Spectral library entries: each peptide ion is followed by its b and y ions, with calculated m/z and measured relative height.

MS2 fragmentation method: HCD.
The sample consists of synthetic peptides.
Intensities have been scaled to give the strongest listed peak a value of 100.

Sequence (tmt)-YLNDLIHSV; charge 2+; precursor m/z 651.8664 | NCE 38
205.118;4.00 "y2"
342.177;28.00 "y3"
393.234;10.00 "b1"
455.261;1.00 "y4"
506.318;9.00 "b2"
549.811;5.00 "b7^2"
593.327;5.00 "b8^2"
620.361;7.00 "b3"
735.387;100.00 "b4"
848.472;77.98 "b5"
961.556;47.00 "b6"

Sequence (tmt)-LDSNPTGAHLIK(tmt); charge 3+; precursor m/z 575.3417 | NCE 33
343.254;3.00 "b1"
370.255;39.99 "y4^2"
376.276;68.99 "y1"
405.774;6.00 "y5^2"
434.284;8.00 "y6^2"
458.281;12.00 "b2"
489.360;100.00 "y2"
533.335;13.00 "y8^2"
545.313;5.00 "b3"
561.791;58.98 "b9^2"
602.444;74.02 "y3"
618.333;23.00 "b10^2"
633.872;4.00 "y10^2"
659.356;46.00 "b4"
674.875;7.00 "b11^2"
691.385;3.00 "y11^2"
739.503;18.01 "y4"
756.409;2.00 "b5"
810.540;3.00 "y5"
857.457;8.00 "b6"
867.561;10.00 "y6"
914.478;15.00 "b7"
968.609;2.00 "y7"
985.515;47.00 "b8"
1065.662;2.00 "y8"

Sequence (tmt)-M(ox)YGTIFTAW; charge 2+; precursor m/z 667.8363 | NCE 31
205.097;54.00 "y1"
276.134;32.01 "y2"
597.290;7.00 "b3"
698.338;77.98 "b4"
811.422;100.00 "b5"
958.467;34.01 "y8"
1059.538;23.00 "b7"
1130.575;13.00 "b8"

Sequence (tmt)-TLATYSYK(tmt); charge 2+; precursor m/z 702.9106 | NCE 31
331.218;81.01 "b1"
376.276;73.00 "y1"
444.302;81.01 "b2"
515.339;79.00 "b3"
539.339;34.01 "y2"
616.387;56.01 "b4"
626.371;72.02 "y3"
779.450;38.99 "b5"
789.434;64.01 "y4"
866.482;37.01 "b6"
890.482;100.00 "y5"
961.519;95.02 "y6"
1029.545;21.00 "b7"
1074.603;77.00 "y7"

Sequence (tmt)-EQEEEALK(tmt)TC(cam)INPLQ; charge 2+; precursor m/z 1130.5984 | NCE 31
147.076;23.80 "y1"
260.160;11.90 "y2"
357.213;71.44 "y3"
359.213;28.56 "b1"
471.256;23.80 "y4"
487.271;16.66 "b2"
616.314;21.42 "b3"
708.393;19.04 "b8^2"
744.371;4.76 "y6"
745.357;21.42 "b4"
758.917;11.90 "b9^2"
838.932;28.56 "b10^2"
845.419;4.76 "y7"
874.399;28.56 "b5"
895.474;30.96 "b11^2"
945.436;23.80 "b6"
952.495;100.00 "b12^2"
1001.022;14.28 "b13^2"
1057.564;21.42 "b14^2"
1202.677;14.28 "y8"
1315.760;4.76 "y9"
1386.798;4.76 "y10"
1415.778;11.90 "b8"
1515.840;4.76 "y11"
1516.826;11.90 "b9"

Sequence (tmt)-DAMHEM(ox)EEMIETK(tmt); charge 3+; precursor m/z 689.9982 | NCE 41
342.670;52.98 "b4^2"
345.197;17.00 "b1"
376.276;36.01 "y1"
407.192;71.00 "b5^2"
416.234;37.99 "b2"
477.323;35.01 "y2"
480.709;30.00 "b6^2"
545.231;15.00 "b7^2"
547.275;100.00 "b3"
606.366;46.00 "y3"
609.752;15.00 "b8^2"
719.450;24.00 "y4"
813.376;14.00 "b5"
850.491;13.00 "y5"
979.533;4.00 "y6"
1108.576;3.00 "y7"

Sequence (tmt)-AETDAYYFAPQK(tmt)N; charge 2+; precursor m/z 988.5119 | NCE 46
301.207;48.00 "b1"
430.250;39.99 "b2"
490.319;14.00 "y2"
531.298;10.00 "b3"
618.377;4.00 "y3"
646.325;100.00 "b4"
715.430;15.00 "y4"
717.362;45.00 "b5"
786.467;3.00 "y5"
880.425;26.00 "b6"
1043.488;8.00 "b7"
1190.557;2.00 "b8"

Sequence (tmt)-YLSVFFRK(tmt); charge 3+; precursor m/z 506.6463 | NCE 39
266.692;4.00 "y2^2"
340.226;8.00 "y3^2"
376.276;58.01 "y1"
393.234;31.01 "b1"
413.760;4.00 "y4^2"
463.295;4.00 "y5^2"
506.318;100.00 "b2"
532.377;2.00 "y2"
563.353;32.01 "y7^2"
571.832;12.00 "b7^2"
593.350;68.99 "b3"
679.445;1.00 "y3"
692.418;50.00 "b4"
826.514;3.00 "y4"
839.486;18.01 "b5"
925.582;1.00 "y5"
986.555;3.00 "b6"
1012.614;3.00 "y6"
1125.698;3.00 "y7"

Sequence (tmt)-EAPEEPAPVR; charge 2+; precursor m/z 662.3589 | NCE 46
175.119;73.00 "y1"
274.187;3.00 "y2"
359.213;100.00 "b1"
371.240;25.00 "y3"
430.250;71.00 "b2"
442.277;6.00 "y4"
527.303;7.00 "b3"
539.330;91.02 "y5"
656.345;34.01 "b4"
668.373;14.00 "y6"
785.388;37.01 "b5"
797.415;3.00 "y7"
882.441;6.00 "b6"
894.468;12.00 "y8"
953.478;6.00 "b7"
965.505;14.00 "y9"

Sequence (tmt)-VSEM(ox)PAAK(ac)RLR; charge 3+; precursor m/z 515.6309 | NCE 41
175.119;93.99 "y1"
222.656;4.00 "y3^2"
288.203;26.00 "y2"
307.708;6.00 "y4^2"
329.239;48.00 "b1"
343.227;10.00 "y5^2"
378.746;4.00 "y6^2"
416.271;52.00 "b2"
427.272;77.00 "y7^2"
444.304;4.00 "y3"
500.790;2.00 "y8^2"
545.313;100.00 "b3"
614.410;2.00 "y4"
629.345;13.00 "b9^2"
685.447;5.00 "y5"
692.349;10.00 "b4"
756.484;4.00 "y6"
853.537;8.00 "y7"

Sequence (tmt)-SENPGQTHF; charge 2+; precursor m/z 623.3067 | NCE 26
303.145;49.00 "y2"
404.193;24.00 "y3"
446.245;6.00 "b2"
540.767;73.00 "b8^2"
560.288;34.01 "b3"
686.326;24.00 "y6"
714.362;12.00 "b5"
842.421;54.00 "b6"
943.468;100.00 "b7"

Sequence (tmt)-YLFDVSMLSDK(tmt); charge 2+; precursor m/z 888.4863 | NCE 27
376.276;100.00 "y1"
393.234;40.99 "b1"
491.303;9.00 "y2"
506.318;34.01 "b2"
578.335;25.00 "y3"
653.386;18.99 "b3"
691.419;17.00 "y4"
768.413;60.99 "b4"
822.459;10.00 "y5"
867.481;26.00 "b5"
909.491;32.01 "y6"
954.513;7.00 "b6"
1008.560;34.01 "y7"
1085.554;6.00 "b7"
1123.587;11.00 "y8"
1198.638;8.00 "b8"
1270.655;12.00 "y9"
1383.739;9.00 "y10"
1400.697;15.00 "b10"

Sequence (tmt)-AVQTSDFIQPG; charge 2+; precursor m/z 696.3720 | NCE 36
173.092;100.00 "y2"
301.151;2.00 "y3"
301.207;8.00 "b1"
400.276;81.01 "b2"
528.334;22.00 "b3"
629.382;10.00 "b4"
716.414;5.00 "b5"
831.441;75.98 "b6"
978.509;43.99 "b7"
1091.593;13.00 "b8"
1219.652;10.00 "b9"

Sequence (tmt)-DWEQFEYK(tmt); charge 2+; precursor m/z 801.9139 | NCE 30
345.197;93.02 "b1"
376.276;100.00 "y1"
531.276;25.00 "b2"
539.339;71.00 "y2"
660.319;50.98 "b3"
668.382;39.99 "y3"
788.378;49.00 "b4"
815.450;50.98 "y4"
935.446;17.00 "b5"
943.509;58.01 "y5"
1064.489;35.01 "b6"
1072.551;14.00 "y6"
1227.552;11.00 "b7"
1258.631;24.00 "y7"